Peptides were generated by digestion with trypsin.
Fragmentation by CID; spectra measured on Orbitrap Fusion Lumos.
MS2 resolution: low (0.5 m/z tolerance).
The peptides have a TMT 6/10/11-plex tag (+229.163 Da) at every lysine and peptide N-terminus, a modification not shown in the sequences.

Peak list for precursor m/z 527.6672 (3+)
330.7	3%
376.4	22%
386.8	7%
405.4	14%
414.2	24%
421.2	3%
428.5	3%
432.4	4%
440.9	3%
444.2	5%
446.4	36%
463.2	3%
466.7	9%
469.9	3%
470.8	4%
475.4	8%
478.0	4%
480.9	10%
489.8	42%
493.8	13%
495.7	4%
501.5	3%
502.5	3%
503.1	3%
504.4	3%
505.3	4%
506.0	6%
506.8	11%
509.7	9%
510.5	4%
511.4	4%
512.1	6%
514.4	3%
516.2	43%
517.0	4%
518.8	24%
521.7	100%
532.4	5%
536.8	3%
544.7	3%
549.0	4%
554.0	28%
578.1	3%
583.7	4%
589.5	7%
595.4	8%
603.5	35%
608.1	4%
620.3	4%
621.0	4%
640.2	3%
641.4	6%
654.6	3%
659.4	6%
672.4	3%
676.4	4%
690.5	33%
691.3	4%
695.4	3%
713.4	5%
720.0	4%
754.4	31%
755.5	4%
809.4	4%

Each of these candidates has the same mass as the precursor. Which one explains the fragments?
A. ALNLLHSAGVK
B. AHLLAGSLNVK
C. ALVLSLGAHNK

Which one? A, ALNLLHSAGVK. Matched b and y ions: 12 for A, 6 for B and 6 for C.

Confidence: 0.99
Fragment annotation:
y1: 376.4
y6-H2O++: 405.4
b2 or y6++: 414.2
b6++: 446.4
y7++: 470.8
y2: 475.4
b7-H2O++: 480.9
b7++: 489.8
y8-NH3++ or y8-H2O++: 518.8
precursor-H2O+++: 521.7
y3: 532.4
b9++: 554.0
y4: 603.5
b4: 641.4
y5: 690.5
y5 isotope: 691.3
b5: 754.4
b5 isotope: 755.5